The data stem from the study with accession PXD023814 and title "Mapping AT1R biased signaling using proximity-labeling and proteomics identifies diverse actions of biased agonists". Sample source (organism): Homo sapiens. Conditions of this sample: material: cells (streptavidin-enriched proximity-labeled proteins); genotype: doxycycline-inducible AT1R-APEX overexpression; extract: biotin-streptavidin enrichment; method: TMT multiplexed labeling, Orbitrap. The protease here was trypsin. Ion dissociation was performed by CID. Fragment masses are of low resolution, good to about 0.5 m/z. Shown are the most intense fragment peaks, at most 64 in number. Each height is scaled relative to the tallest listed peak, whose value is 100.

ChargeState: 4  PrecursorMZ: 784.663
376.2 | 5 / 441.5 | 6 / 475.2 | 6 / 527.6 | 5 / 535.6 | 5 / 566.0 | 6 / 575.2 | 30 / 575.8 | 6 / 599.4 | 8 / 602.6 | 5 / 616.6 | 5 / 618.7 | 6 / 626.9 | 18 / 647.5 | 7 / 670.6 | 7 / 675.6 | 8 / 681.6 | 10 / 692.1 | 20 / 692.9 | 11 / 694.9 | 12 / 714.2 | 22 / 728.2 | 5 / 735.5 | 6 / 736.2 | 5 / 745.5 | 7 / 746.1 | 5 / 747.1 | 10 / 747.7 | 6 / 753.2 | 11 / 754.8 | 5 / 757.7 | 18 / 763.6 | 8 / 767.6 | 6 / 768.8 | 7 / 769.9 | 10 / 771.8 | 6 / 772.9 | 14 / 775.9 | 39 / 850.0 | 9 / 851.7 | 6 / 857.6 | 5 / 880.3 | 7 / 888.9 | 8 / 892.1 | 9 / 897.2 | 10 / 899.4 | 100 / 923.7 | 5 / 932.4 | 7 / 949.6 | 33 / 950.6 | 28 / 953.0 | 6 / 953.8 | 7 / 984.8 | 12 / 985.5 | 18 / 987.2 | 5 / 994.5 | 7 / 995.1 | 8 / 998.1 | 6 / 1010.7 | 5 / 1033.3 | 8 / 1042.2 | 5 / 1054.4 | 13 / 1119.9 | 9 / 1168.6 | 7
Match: [+229.1629]-IIEEAPATIATPAVFEHMEQC[+57.0215]AVK[+229.1629] with a sodium ion in place of a proton (+21.982 Da) (unlocalised) (90%)
Protein: Acetyl-CoA carboxylase 1 (ACACA, Q13085)
Species: Homo sapiens
Peak assignments: 376.2 [y(1)]; 475.2 [y(2)]; 985.5 [y(6)]; 899.4 [y(13)++]; 949.6 [y(14)++]; 984.8 [y(15)++]; 694.9 [y(16)+++]; 714.2 [b(4)]; 1054.4 [b(8)]